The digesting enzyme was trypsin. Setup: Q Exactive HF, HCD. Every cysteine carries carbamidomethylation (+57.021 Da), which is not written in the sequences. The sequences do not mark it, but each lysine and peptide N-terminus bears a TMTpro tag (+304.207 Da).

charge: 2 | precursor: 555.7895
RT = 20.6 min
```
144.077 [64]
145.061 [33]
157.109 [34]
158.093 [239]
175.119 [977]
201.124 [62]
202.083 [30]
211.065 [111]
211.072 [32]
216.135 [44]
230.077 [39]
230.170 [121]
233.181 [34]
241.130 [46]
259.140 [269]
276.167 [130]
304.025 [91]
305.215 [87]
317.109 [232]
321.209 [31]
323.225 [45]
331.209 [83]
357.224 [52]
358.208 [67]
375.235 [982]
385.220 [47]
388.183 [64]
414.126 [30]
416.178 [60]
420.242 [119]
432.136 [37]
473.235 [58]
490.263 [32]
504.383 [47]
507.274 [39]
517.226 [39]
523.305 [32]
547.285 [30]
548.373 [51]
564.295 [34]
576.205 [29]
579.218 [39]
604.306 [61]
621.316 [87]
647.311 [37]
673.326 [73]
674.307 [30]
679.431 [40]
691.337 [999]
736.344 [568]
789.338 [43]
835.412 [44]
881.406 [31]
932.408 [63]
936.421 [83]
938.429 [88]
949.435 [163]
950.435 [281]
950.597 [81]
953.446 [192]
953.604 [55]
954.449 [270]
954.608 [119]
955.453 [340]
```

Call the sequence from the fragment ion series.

Taking the precursor at m/z 555.7895 with its charge of 2+, we get a neutral mass of 1109.564 Da.

Here is the y series, read from the C-terminus and starting from water plus a proton (19.018):
y1 175.119: +156.101 = R
y2 276.167: +101.048 = T
y3 375.235: +99.068 = V
y4 490.263: +115.028 = D
y5 547.285: +57.022 = G
y6 604.306: +57.021 = G
y7 691.337: +87.031 = S
From: last y ion; to: whole peptide (MH+); difference: 419.23 = D with the terminal +304.21

b-ion ladder, read starting at the N-terminus, from a single proton (1.007):
b1 420.242: +419.235 = D with the terminal +304.21
b2 507.274: +87.032 = S
b3 564.295: +57.021 = G
b4 621.316: +57.021 = G
b5 736.344: +115.028 = D
b6 835.412: +99.068 = V
The whole peptide (MH+ - H2O) lies 257.15 above the last b ion, matching possibly R + T

This spectrum was matched to DSGGDVTR, which has a computed mass of 1109.564 Da.

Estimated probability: 99%
Assignments:
m/z 145.061: int. SG
m/z 157.109: y1-H2O+
m/z 158.093: y1-NH3+
m/z 175.119: y1+
m/z 201.124: int. VT
m/z 202.083: int. SGG
m/z 230.077: int. GGD
m/z 259.140: y2-NH3+
m/z 276.167: y2+
m/z 305.215: intact tag
m/z 317.109: int. SGGD
m/z 357.224: y3-H2O+
m/z 358.208: y3-NH3+
m/z 375.235: y3+
m/z 420.242: b1+
m/z 473.235: y4-NH3+
m/z 490.263: y4+
m/z 507.274: b2+
m/z 547.285: y5+
m/z 564.295: b3+
m/z 604.306: y6+
m/z 621.316: b4+
m/z 673.326: y7-H2O+
m/z 674.307: y7-NH3+
m/z 691.337: y7+
m/z 736.344: b5+
m/z 835.412: b6+